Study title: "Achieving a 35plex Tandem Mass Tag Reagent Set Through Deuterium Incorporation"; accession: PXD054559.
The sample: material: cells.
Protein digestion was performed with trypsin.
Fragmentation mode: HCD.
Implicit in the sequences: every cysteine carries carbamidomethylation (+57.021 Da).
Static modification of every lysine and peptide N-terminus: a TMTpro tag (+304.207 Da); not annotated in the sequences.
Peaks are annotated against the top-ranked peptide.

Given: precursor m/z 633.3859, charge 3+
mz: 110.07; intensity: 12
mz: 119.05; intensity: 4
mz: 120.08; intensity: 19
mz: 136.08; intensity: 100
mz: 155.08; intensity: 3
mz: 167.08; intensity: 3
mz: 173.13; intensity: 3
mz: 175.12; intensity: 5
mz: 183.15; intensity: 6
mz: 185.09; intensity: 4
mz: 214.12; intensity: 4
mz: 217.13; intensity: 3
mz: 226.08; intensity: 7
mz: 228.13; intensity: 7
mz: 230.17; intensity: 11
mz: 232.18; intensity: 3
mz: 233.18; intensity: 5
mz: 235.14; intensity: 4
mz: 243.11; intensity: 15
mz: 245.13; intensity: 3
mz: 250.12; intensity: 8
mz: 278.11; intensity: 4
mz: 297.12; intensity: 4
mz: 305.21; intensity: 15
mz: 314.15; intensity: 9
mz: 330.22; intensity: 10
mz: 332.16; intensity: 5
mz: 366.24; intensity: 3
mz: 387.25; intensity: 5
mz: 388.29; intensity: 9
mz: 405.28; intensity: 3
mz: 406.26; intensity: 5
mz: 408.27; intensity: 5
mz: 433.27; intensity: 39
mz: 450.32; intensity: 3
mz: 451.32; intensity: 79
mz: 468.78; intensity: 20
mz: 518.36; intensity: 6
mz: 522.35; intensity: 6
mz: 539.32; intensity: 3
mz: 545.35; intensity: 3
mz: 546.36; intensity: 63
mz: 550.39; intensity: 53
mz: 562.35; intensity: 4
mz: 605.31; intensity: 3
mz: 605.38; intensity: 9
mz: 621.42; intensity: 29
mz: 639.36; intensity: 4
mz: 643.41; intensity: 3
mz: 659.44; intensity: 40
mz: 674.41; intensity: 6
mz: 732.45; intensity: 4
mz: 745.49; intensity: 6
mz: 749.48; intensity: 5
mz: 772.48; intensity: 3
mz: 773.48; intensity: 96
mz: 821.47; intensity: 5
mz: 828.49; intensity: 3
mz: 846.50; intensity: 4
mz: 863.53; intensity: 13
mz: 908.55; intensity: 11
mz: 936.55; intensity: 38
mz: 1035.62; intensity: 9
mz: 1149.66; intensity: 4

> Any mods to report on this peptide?
Negative.

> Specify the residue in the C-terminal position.
K (lysine).

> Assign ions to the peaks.
451.32 -> y1, 550.39 -> y2, 621.42 -> y3, 749.48 -> y4, 863.53 -> y5, 433.27 -> b1, 546.36 -> b2, 659.44 -> b3, 773.48 -> b4, 936.55 -> b5, 1035.62 -> b6, 1149.66 -> b7, 732.45 -> y4-NH3, 846.50 -> y5-NH3, 405.28 -> a1, 518.36 -> a2, 745.49 -> a4, 908.55 -> a5, 214.12 -> VN internal, 228.13 -> LN internal, 243.11 -> NQ internal, 250.12 -> NY-CO internal, 278.11 -> NY internal, 314.15 -> NQA internal, 136.08 -> imm. Y, 305.21 -> cleaved tag

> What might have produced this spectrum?
QILNYVNQAVK - 0.99

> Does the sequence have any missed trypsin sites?
None present.